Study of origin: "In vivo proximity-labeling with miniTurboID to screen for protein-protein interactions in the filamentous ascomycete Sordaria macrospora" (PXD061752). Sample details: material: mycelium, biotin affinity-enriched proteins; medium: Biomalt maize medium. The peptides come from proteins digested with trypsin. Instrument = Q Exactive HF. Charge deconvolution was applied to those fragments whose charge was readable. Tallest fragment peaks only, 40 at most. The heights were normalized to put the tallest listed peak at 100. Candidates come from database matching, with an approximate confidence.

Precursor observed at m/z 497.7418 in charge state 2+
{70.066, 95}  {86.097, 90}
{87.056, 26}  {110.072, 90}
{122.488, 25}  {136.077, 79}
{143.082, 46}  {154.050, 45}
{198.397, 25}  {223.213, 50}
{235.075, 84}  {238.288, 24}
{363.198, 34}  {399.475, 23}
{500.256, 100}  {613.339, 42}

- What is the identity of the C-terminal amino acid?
  The residue is arginine (R).

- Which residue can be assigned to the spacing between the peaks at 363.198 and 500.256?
  Difference 137.058, in line with histidine (H) (residue mass 137.059).

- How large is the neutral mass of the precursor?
  993.469 Da; that is (m/z − 1.00728) times 2.

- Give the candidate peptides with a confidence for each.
  SM[Oxidation]FIHTSR
Reliability: near certain, 99%

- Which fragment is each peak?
  86.10 [L/I immonium], 110.07 [H immonium], 235.08 [b2], 363.20 [y3], 500.26 [y4], 613.34 [y5]

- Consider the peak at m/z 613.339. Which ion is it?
  The peak at m/z 613.339 is the ion y5, which here means the last 5 residues (IHTSR), charge 1+.

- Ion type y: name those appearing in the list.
  y3, y4 and y5.

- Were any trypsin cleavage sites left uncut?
  Missed sites: 0.